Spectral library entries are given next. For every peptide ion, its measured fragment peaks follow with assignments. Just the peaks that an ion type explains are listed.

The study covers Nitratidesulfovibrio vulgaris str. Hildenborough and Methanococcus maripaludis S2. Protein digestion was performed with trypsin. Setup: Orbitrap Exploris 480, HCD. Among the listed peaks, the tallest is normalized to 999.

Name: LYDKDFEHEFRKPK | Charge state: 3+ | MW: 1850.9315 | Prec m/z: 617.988
129.102 286 (y1-H2O+)
130.087 64 (y1-NH3+)
136.076 108 (imm. Y)
147.113 148 (y1+)
244.163 27 (y2+)
471.264 37 (y7++)
580.292 65 (y13+++)
600.325 70 (y9-H2O++)
609.320 999 (y9++)
611.982 33 (parent-H2O+++)
666.838 71 (y10++)
675.432 32 (y5+)
730.887 90 (y11++)
779.398 39 (y12-H2O++)
788.400 242 (y12++)
804.481 29 (y6+)
869.933 122 (y13++)
941.526 34 (y7+)
Match probability: 99%